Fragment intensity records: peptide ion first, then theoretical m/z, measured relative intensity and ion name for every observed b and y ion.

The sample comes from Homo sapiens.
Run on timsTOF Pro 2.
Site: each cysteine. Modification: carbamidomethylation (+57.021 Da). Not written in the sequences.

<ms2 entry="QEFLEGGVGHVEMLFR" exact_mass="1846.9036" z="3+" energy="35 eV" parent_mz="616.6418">
<mz>258.108 322.187 405.177 435.271 466.245 494.755 566.312 572.800 577.285 601.311 647.304 665.832 695.354 707.327 722.374 761.346 794.423 795.909 931.482 988.503 1201.615</mz>
<rel>74.9 24.5 15.2 27.1 45.0 66.2 39.7 39.1 6.6 32.4 46.4 100.0 40.4 44.4 76.8 18.5 98.7 37.1 13.2 23.8 28.5</rel>
<ann>"b2+" "y2+" "b3+" "y3+" "y7++" "y8++" "y4+" "y10++" "b11++" "y11++" "b5+" "y12++" "y5+" "b13++" "y13++" "b7+" "y6+" "y14++" "y7+" "y8+" "y11+"</ann>
</ms2>

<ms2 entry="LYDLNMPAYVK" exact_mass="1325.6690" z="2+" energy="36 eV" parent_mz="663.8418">
<mz>246.181 277.155 392.182 409.245 505.266 577.334 708.375 822.418 918.439 935.502 1050.529 1213.592</mz>
<rel>48.4 71.6 96.8 89.5 60.0 64.2 60.0 100.0 32.6 24.2 75.8 49.5</rel>
<ann>"y2+" "b2+" "b3+" "y3+" "b4+" "y5+" "y6+" "y7+" "b8+" "y8+" "y9+" "y10+"</ann>
</ms2>

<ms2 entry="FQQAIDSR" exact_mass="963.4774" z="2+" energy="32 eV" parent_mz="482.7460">
<mz>262.151 276.134 377.178 404.193 490.262 561.299 689.358 817.416</mz>
<rel>32.3 26.3 40.5 12.5 42.2 26.3 100.0 12.1</rel>
<ann>"y2+" "b2+" "y3+" "b3+" "y4+" "y5+" "y6+" "y7+"</ann>
</ms2>

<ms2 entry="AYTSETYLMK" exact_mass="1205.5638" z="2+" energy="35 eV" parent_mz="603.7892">
<mz>235.108 278.153 391.237 554.301 655.348 784.391 871.423 972.471 1135.534</mz>
<rel>100.0 77.8 52.5 61.6 42.4 60.6 62.6 58.6 23.2</rel>
<ann>"b2+" "y2+" "y3+" "y4+" "y5+" "y6+" "y7+" "y8+" "y9+"</ann>
</ms2>

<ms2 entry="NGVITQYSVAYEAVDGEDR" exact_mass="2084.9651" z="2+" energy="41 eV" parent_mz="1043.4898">
<mz>384.224 591.237 613.330 690.305 761.342 776.394 863.426 890.385 1033.531 1053.448 1124.485 1223.554 1310.586</mz>
<rel>54.0 54.0 68.9 48.3 100.0 48.3 42.5 21.8 10.3 56.3 31.0 24.1 71.2</rel>
<ann>"b4+" "y5+" "b6+" "y6+" "y7+" "b7+" "b8+" "y8+" "b10+" "y9+" "y10+" "y11+" "y12+"</ann>
</ms2>

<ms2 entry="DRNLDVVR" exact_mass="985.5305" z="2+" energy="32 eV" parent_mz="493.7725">
<mz>274.187 373.256 386.178 488.283 499.262 601.367 614.289 713.358 715.410 812.426</mz>
<rel>34.3 31.5 38.4 54.1 100.0 26.7 65.8 36.3 47.3 22.6</rel>
<ann>"y2+" "y3+" "b3+" "y4+" "b4+" "y5+" "b5+" "b6+" "y6+" "b7+"</ann>
</ms2>

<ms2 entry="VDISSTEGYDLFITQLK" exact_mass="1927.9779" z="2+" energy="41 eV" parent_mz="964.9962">
<mz>215.103 328.187 388.255 415.219 489.303 602.387 603.298 732.341 749.456 789.362 862.540 952.426 977.567 1067.453 1140.630 1180.537 1197.651 1326.694 1427.742 1514.774</mz>
<rel>88.5 59.6 57.7 38.5 59.6 93.3 68.3 26.0 100.0 40.4 64.4 63.5 45.2 22.1 40.4 95.2 9.6 54.8 41.4 64.4</rel>
<ann>"b2+" "b3+" "y3+" "b4+" "y4+" "y5+" "b6+" "b7+" "y6+" "b8+" "y7+" "b9+" "y8+" "b10+" "y9+" "b11+" "y10+" "y11+" "y12+" "y13+"</ann>
</ms2>

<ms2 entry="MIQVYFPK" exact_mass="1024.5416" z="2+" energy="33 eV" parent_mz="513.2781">
<mz>244.166 373.190 391.234 554.297 635.322 653.366 781.424 782.391 894.508</mz>
<rel>100.0 66.3 82.1 10.5 80.0 71.6 31.6 50.5 74.8</rel>
<ann>"y2+" "b3+" "y3+" "y4+" "b5+" "y5+" "y6+" "b6+" "y7+"</ann>
</ms2>

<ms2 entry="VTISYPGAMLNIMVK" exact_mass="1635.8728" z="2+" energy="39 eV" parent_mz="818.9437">
<mz>314.207 377.222 401.239 604.349 661.356 848.473 919.510 976.532 1073.585 1147.582 1236.648 1323.680</mz>
<rel>79.0 77.0 35.0 38.0 62.0 42.0 21.0 56.0 100.0 11.0 10.0 51.0</rel>
<ann>"b3+" "y3+" "b4+" "y5+" "b6+" "y7+" "y8+" "y9+" "y10+" "b11+" "y11+" "y12+"</ann>
</ms2>

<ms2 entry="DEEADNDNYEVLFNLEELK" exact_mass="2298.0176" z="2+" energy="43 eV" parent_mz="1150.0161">
<mz>389.239 445.157 518.282 631.366 745.409 789.253 892.477 903.296 1005.562 1066.360 1195.402 1554.623</mz>
<rel>62.9 11.1 48.1 55.6 96.3 96.3 92.6 50.6 100.0 35.8 86.4 13.6</rel>
<ann>"y3+" "b4+" "y4+" "y5+" "y6+" "b7+" "y7+" "b8+" "y8+" "b9+" "b10+" "b13+"</ann>
</ms2>